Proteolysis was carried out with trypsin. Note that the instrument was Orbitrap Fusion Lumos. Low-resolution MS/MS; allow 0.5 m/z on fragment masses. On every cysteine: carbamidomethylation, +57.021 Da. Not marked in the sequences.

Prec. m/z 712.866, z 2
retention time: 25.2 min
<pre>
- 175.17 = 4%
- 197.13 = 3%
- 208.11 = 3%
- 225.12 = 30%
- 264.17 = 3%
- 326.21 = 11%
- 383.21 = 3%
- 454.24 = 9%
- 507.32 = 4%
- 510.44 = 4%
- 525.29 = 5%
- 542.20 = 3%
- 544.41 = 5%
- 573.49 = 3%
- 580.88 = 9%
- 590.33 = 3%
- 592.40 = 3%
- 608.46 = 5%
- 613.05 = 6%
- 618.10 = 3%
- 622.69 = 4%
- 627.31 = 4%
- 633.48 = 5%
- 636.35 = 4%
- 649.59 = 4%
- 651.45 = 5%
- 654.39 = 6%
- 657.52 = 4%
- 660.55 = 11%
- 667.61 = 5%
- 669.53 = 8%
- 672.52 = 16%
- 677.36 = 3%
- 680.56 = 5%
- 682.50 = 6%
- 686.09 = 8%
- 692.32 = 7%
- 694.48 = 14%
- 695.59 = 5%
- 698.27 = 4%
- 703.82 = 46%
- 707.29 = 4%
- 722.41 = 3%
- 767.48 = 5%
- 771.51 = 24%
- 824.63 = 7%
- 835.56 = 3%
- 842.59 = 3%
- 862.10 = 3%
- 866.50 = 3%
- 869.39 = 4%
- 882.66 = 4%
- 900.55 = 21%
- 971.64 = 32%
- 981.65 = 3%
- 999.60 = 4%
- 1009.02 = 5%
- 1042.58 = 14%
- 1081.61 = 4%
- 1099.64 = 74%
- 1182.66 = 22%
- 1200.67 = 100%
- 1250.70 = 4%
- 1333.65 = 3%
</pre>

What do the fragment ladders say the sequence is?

A neutral mass of 1423.717 Da follows from the precursor at m/z 712.866 with charge 2+.

y series read C-terminus first; origin at water plus a proton (19.018):
y1 175.17: +156.15 = R
y ion 544.41: +369.24 = a gap, left open
y ion 657.52: +113.11 = L/I
y ion 771.51: +113.99 = a mass that would fit N, or G + G
y ion 900.55: +129.04 = E
y ion 971.64: +71.09 = A
y ion 1042.58: +70.94 = A
y ion 1099.64: +57.06 = G
y ion 1200.67: +101.03 = T
What remains between the final y ion and the whole peptide (MH+)? 224.05 = perhaps H + S (order unknown)

b ions read from the N-terminal end; the starting point is a proton (1.007):
b2 225.12: +224.11 = perhaps H + S (order unknown)
b3 326.21: +101.09 = T
b4 383.21: +57.00 = G
b5 454.24: +71.03 = A
b6 525.29: +71.05 = A
b7 654.39: +129.10 = E
b ion 1250.70: +596.31 = a gap, left open
Last b ion to MH+ minus water: 156.01 = R

The steps fix (224.11 Da)TGAAE(113.99 Da)L(369.24 Da)R, where a mass stands for residues that they leave open. Any L could be I.

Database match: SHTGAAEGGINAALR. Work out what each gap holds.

- SH: calculated 224.091, observed 224.11
- GG: calculated 114.043, observed 113.99
- NAAL: calculated 369.201, observed 369.24
Total: 1423.717 Da calculated, 1423.717 Da from the precursor.

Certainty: confident
Labelled peaks: y13 = 1200.67, y12 = 1099.64, precursor-H2O^2 = 703.82, y10 = 971.64, b2 = 225.12, y8 = 771.51, y13-H2O = 1182.66, y9 = 900.55, y11 = 1042.58, b3 = 326.21, y14-H2O^2 = 660.55, b5 = 454.24, y14^2 = 669.53, b7 = 654.39, b6 = 525.29, y5 = 544.41, b7-H2O = 636.35, y6 = 657.52, y1 = 175.17, b6-H2O = 507.32, b14 = 1250.70, y12-H2O = 1081.61, b4 = 383.21, a2 = 197.13